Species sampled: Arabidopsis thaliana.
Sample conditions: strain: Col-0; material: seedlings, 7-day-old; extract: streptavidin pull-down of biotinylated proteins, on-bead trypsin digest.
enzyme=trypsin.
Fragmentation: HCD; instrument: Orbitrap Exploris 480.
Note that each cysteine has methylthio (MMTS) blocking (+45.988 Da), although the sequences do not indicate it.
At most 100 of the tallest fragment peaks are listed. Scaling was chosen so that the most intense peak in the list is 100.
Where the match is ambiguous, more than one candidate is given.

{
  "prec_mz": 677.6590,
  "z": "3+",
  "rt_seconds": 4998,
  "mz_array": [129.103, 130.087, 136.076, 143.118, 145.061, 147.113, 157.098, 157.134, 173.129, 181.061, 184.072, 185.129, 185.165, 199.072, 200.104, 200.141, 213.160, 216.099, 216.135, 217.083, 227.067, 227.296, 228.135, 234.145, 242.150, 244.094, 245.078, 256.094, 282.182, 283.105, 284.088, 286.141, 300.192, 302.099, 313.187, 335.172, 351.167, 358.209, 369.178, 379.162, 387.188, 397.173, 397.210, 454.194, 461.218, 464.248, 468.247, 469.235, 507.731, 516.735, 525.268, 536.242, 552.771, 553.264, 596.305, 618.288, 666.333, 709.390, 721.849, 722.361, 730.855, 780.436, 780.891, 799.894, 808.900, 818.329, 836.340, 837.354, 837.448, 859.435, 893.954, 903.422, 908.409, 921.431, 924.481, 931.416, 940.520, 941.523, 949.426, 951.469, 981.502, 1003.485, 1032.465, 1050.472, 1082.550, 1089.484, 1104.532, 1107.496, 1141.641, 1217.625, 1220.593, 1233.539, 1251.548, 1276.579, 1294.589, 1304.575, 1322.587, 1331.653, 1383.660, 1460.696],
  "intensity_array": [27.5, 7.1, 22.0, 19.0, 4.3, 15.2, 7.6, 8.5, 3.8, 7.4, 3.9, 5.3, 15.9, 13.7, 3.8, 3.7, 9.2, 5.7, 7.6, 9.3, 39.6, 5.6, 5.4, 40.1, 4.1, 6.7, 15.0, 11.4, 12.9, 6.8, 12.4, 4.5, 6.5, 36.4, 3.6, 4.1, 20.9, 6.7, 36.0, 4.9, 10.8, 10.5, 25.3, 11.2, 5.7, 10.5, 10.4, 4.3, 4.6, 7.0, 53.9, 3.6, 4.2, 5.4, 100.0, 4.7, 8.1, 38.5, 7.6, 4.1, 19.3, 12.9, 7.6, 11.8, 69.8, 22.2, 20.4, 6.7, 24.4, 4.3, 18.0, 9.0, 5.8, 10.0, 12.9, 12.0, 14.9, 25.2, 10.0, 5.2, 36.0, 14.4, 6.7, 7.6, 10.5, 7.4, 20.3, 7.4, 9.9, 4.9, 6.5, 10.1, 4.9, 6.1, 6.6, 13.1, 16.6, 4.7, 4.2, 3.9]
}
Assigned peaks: -
Assignment: not identified
Observed mass: 2029.955 Da